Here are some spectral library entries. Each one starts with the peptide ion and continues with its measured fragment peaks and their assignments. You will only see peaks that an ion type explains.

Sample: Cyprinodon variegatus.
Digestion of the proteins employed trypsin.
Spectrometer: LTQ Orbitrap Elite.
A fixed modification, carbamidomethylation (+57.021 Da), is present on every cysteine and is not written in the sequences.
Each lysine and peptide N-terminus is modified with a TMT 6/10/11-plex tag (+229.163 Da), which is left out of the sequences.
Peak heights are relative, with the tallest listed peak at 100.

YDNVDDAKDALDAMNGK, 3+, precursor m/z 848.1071
1. 230.170, 100 [intact tag]
2. 365.238, 12 [a1]
3. 376.276, 8 [y1]
4. 393.235, 9 [b1]
5. 433.297, 14 [y2]
6. 508.260, 28 [b2]
7. 544.330, 6 [internal-DAK]
8. 547.339, 14 [y3]
9. 594.308, 4 [a3]
10. 622.304, 17 [b3]
11. 678.380, 10 [y4]
12. 732.390, 3 [y5-17]
13. 749.419, 25 [y5]
14. 783.396, 5 [b10^2+]
15. 796.449, 11 [y11^2+]
16. 836.398, 17 [b5]
17. 864.441, 10 [y6]
18. 951.427, 31 [b6]
19. 977.523, 5 [y7]
20. 1022.458, 5 [b7]
21. 1048.559, 11 [y8]
22. 1163.601, 3 [y9]
23. 1494.745, 30 [b9]
24. 1793.895, 35 [b12]
Confidence in the match: 0.99

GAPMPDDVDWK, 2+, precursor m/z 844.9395
1. 159.092, 7 [imm(W)]
2. 230.170, 100 [intact tag]
3. 259.196, 14 [a1]
4. 287.192, 51 [b1]
5. 328.114, 19 [internal-PDD]
6. 330.234, 71 [a2]
7. 358.229, 60 [b2]
8. 376.276, 25 [y1]
9. 455.281, 19 [b3]
10. 542.210, 24 [internal-PDDVD]
11. 558.328, 24 [a4]
12. 562.355, 73 [y2]
13. 586.321, 20 [b4]
14. 677.383, 18 [y3]
15. 776.447, 12 [y4]
16. 798.397, 13 [b6]
17. 913.429, 27 [b7]
18. 1103.550, 30 [y7]
Confidence in the match: 0.99

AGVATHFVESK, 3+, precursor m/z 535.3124
1. 110.071, 100 [imm(H)]
2. 120.081, 21 [imm(F)]
3. 211.119, 3 [internal-TH-28]
4. 230.170, 34 [intact tag]
5. 239.114, 2 [internal-TH]
6. 257.139, 4 [internal-HF-28]
7. 285.135, 2 [internal-HF]
8. 301.208, 5 [b1]
9. 358.229, 9 [b2]
10. 376.275, 12 [y1]
11. 410.744, 4 [y5-18^2+]
12. 429.303, 11 [a3]
13. 457.297, 30 [b3]
14. 463.308, 25 [y2]
15. 500.340, 4 [a4]
16. 528.334, 52 [b4]
17. 574.342, 4 [y3-18]
18. 592.350, 29 [y3]
19. 601.388, 18 [a5]
20. 611.371, 26 [b5-18]
21. 629.381, 67 [b5]
22. 691.419, 24 [y4]
23. 738.446, 13 [a6]
24. 748.431, 7 [b6-18]
25. 766.439, 17 [b6]
26. 838.488, 15 [y5]
Confidence in the match: 0.99

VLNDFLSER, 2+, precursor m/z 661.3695
1. 112.087, 4 [imm(R-17)]
2. 120.081, 35 [imm(F)]
3. 158.092, 12 [y1-17]
4. 175.119, 51 [y1]
5. 230.170, 84 [intact tag]
6. 287.135, 6 [y2-17]
7. 301.244, 25 [a1]
8. 304.161, 7 [y2]
9. 329.239, 32 [b1]
10. 343.161, 24 [internal-LND]
11. 374.167, 8 [y3-17]
12. 377.145, 11 [internal-NDF]
13. 391.194, 5 [y3]
14. 414.327, 3 [a2]
15. 442.323, 11 [b2]
16. 490.228, 8 [internal-LNDF]
17. 504.279, 5 [y4]
18. 556.366, 15 [b3]
19. 651.345, 64 [y5]
20. 671.392, 100 [b4]
21. 766.369, 7 [y6]
22. 790.464, 9 [a5]
23. 818.461, 24 [b5]
24. 880.412, 8 [y7]
25. 931.540, 5 [b6]
26. 993.498, 24 [y8]
27. 1321.730, 34 [prec]
Confidence in the match: 0.99